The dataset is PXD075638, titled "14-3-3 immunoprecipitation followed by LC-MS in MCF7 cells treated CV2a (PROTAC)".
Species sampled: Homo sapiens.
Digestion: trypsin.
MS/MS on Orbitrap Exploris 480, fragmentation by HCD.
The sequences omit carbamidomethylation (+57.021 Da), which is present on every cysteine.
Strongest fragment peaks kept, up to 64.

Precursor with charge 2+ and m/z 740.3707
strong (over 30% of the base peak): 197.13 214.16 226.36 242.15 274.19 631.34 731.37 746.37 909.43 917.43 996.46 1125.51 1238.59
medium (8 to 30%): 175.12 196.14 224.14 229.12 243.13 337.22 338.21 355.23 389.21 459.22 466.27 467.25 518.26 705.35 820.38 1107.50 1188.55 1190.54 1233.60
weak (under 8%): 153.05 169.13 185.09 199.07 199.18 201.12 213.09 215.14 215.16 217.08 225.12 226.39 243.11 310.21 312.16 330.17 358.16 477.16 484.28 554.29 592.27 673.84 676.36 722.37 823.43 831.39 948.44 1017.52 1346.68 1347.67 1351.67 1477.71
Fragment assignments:
175.12	y1
274.19	y2
389.21	y3
518.26	y4
631.34	y5
746.37	y6
909.43	y7
996.46	y8
1125.51	y9
1238.59	y10
1351.67	y11
242.15	b2
355.23	b3
484.28	b4
1107.50	y9-18
224.14	b2-18
225.12	b2-17
337.22	b3-18
338.21	b3-17
466.27	b4-18
467.25	b4-17
554.29	b5-17
831.39	b7-18
1188.55	b10-18
214.16	a2
731.37	p-18^2+
199.07	internal ES-18
201.12	internal DI-28
217.08	internal ES
229.12	internal DI
243.13	internal LE
312.16	internal LES-18
330.17	internal LES
358.16	internal DIE
Candidate: QLLESYDIEDVR - 99%
Precursor mass error: +1.1 ppm
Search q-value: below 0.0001
Protein: Unconventional myosin-Vc (MYO5C, Q9NQX4)
Position in protein: 1109-1120
Measured neutral mass: 1478.727 Da
Stretches of unproven order: none